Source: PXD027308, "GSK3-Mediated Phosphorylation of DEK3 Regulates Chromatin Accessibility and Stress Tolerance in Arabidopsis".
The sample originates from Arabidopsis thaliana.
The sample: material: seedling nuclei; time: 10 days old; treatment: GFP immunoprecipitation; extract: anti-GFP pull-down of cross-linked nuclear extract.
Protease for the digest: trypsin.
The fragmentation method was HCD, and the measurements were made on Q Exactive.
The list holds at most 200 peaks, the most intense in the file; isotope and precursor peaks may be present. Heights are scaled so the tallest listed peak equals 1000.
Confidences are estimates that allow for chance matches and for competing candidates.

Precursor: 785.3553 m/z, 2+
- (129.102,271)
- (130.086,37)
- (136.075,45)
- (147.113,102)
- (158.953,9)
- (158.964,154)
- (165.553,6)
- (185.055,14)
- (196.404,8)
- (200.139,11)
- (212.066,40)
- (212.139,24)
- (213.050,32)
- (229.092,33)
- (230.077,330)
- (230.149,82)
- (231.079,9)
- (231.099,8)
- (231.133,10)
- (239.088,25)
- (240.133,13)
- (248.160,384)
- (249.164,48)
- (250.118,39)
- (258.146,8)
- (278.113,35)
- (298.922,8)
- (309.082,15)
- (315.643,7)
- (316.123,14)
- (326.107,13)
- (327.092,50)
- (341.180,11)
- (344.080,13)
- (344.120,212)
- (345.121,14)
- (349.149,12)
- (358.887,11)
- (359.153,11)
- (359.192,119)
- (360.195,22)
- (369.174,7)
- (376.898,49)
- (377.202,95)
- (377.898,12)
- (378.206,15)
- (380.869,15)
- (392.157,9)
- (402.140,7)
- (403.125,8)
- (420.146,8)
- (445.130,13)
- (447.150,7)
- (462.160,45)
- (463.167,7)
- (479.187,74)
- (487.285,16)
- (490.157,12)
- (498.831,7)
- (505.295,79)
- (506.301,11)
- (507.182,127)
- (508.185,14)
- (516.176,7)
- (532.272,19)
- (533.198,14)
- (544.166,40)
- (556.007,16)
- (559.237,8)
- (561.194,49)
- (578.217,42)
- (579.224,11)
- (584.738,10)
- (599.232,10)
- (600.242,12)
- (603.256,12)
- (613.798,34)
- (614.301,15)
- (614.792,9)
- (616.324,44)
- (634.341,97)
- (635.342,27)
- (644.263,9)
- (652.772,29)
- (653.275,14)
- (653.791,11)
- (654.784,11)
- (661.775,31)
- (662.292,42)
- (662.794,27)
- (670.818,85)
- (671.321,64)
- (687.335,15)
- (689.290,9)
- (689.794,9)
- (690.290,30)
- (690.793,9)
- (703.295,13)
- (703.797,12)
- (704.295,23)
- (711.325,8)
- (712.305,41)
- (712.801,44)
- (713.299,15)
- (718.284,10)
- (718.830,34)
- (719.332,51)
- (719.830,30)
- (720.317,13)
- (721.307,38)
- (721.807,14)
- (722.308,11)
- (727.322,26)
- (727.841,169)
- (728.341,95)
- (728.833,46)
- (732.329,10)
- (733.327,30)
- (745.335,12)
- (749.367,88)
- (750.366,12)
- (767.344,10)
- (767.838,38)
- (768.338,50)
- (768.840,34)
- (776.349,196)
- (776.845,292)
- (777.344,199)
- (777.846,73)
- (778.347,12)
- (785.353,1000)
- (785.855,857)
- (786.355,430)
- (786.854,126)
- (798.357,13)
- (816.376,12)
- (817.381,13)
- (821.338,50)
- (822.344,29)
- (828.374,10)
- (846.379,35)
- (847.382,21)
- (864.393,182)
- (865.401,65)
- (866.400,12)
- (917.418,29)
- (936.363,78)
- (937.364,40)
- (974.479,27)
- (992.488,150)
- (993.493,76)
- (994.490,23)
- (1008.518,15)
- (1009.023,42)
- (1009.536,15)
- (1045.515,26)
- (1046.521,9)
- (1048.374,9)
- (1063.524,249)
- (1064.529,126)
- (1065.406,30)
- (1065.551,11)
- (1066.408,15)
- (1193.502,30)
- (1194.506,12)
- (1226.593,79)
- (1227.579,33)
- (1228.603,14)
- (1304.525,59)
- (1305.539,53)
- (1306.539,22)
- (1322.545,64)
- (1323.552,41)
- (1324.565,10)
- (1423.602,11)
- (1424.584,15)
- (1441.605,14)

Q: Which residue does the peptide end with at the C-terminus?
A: Lysine (K)

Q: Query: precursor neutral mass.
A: Using (m/z − 1.00728) × 2, the mass is 1568.696 Da.

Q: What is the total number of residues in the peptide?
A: Number of residues: 13.

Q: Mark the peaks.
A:
147.11	y1
248.16	y2
377.20	y3
505.30	y4
634.34	y5
749.37	y6
864.39	y7
992.49	y8
1063.52	y9
532.27	y9^2
1226.59	y10
613.80	y10^2
670.82	y11^2
727.84	y12^2
230.08	b2
344.12	b3
507.18	b4
578.22	b5
821.34	b7
936.36	b8
1065.41	b9
1193.50	b10
1322.55	b11
661.78	b11^2
1423.60	b12
712.31	b12^2
129.10	y1-H2O
130.09	y1-NH3
230.15	y2-H2O
231.13	y2-NH3
359.19	y3-H2O
487.29	y4-H2O
616.32	y5-H2O
846.38	y7-H2O
974.48	y8-H2O
1045.52	y9-H2O
718.83	y12-H2O^2
719.33	y12-NH3^2
212.07	b2-H2O
213.05	b2-NH3
326.11	b3-H2O
327.09	b3-NH3
490.16	b4-NH3
561.19	b5-NH3
689.29	b6-NH3
1048.37	b9-NH3
1304.53	b11-H2O
652.77	b11-H2O^2
703.30	b12-H2O^2
316.12	a3
479.19	a4
776.35	precursor-H2O^2
776.85	precursor-NH3^2
785.35	precursor^2
200.14	internal AK
229.09	internal NN
231.10	internal ET
240.13	internal EK-H2O
250.12	internal NY-CO
258.15	internal EK
278.11	internal NY
349.15	internal NYA
359.15	internal KDD
392.16	internal NNY
136.08	immonium Y
231.08	b2 13C
249.16	y2 13C
345.12	b3 13C
360.20	y3-H2O 13C
378.21	y3 13C
506.30	y4 13C
508.19	b4 13C
579.22	b5 13C
614.30	y10^2 13C
635.34	y5 13C
653.28	b11-H2O^2 13C
671.32	y11^2 13C
703.80	b12-H2O^2 13C
712.80	b12^2 13C
713.30	b12^2 13C2
719.83	y12-NH3^2 13C
728.34	y12^2 13C
750.37	y6 13C
777.34	precursor-NH3^2 13C
777.85	precursor-NH3^2 13C2
778.35	precursor-NH3^2 13C3
785.86	precursor^2 13C
786.36	precursor^2 13C2
786.85	precursor^2 13C3
822.34	b7 13C
847.38	y7-H2O 13C
865.40	y7 13C
866.40	y7 13C2
937.36	b8 13C
993.49	y8 13C
994.49	y8 13C2
1046.52	y9-H2O 13C
1064.53	y9 13C
1066.41	b9 13C
1194.51	b10 13C
1305.54	b11-H2O 13C
1306.54	b11-H2O 13C2
1323.55	b11 13C
1324.57	b11 13C2

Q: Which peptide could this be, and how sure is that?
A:
#1 DNNYAKDDEKETK, near certain, 99%